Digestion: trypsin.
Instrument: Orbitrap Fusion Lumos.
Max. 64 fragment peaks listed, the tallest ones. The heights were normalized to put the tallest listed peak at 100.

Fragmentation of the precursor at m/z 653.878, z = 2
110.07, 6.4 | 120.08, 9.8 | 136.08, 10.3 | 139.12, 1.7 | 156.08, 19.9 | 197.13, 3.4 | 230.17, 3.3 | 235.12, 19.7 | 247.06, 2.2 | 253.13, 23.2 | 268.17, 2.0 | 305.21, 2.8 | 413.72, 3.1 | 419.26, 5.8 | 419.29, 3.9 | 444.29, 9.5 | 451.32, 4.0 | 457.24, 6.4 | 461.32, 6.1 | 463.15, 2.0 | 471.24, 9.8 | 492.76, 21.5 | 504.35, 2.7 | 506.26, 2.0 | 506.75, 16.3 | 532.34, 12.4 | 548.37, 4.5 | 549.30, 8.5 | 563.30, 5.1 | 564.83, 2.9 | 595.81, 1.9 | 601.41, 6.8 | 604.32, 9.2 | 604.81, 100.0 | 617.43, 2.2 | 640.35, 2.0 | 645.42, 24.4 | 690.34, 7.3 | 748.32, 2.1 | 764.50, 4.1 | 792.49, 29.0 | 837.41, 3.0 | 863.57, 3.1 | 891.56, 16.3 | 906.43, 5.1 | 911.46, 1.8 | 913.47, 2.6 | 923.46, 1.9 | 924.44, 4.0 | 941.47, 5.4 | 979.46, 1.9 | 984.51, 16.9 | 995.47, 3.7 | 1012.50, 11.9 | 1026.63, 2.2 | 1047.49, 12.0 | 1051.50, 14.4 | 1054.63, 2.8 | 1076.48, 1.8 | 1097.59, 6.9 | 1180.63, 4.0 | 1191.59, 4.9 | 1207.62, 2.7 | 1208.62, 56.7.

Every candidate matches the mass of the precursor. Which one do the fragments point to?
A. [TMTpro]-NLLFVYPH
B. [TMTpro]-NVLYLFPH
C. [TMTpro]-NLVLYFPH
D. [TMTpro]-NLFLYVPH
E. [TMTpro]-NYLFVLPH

A; [TMTpro]-NLLFVYPH.

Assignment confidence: 0.99
Explained peaks:
156.08 y1 +H
253.13 y2 +P
419.26 b1 +[TMTpro]-N
532.34 b2 +L
645.42 b3 +L
792.49 b4 +F
891.56 b5 +V
1054.63 b6 +Y
235.12 y2-H2O
504.35 a2
617.43 a3
764.50 a4
863.57 a5
1026.63 a6
110.07 immonium H
120.08 immonium F
136.08 immonium Y
305.21 cleaved tag